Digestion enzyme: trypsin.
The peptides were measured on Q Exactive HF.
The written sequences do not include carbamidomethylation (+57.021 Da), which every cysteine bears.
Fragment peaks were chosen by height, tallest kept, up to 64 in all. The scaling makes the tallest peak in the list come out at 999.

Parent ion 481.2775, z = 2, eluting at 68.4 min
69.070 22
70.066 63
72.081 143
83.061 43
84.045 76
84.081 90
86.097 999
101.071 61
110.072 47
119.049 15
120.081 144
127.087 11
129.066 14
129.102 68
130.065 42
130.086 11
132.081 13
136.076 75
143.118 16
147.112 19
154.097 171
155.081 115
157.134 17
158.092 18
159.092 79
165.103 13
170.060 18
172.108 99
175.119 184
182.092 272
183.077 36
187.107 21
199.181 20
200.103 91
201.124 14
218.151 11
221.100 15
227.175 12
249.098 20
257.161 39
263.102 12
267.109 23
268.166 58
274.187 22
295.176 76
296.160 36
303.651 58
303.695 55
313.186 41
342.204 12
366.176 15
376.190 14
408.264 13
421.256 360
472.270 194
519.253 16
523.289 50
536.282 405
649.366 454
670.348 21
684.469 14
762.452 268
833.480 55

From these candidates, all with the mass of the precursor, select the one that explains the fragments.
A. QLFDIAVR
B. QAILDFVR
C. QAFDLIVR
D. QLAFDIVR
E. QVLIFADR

Answer: B
Series b and y, matched ions: 3 for A, 9 for B, 5 for C, 5 for D and 2 for E.

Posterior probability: 0.99
Annotation:
| m/z | ion |
|---|---|
| 72.081 | Imm-V |
| 84.045 | Imm-Q-NH3 |
| 86.097 | Imm-L/I |
| 101.071 | a1 |
| 120.081 | Imm-F |
| 158.092 | y1-NH3 |
| 172.108 | a2 |
| 175.119 | y1 |
| 182.092 | b2-H2O |
| 183.077 | b2-NH3 |
| 199.181 | int(IL-CO) |
| 200.103 | b2 |
| 227.175 | int(IL) |
| 257.161 | y2-NH3 |
| 263.102 | int(DF) |
| 274.187 | y2 |
| 295.176 | b3-H2O |
| 296.160 | b3-NH3 |
| 313.186 | b3 |
| 342.204 | int(ILD) |
| 408.264 | b4-H2O |
| 421.256 | y3 |
| 472.270 | prec-H2O++ |
| 519.253 | y4-NH3 |
| 523.289 | b5-H2O |
| 536.282 | y4 |
| 649.366 | y5 |
| 762.452 | y6 |
| 833.480 | y7 |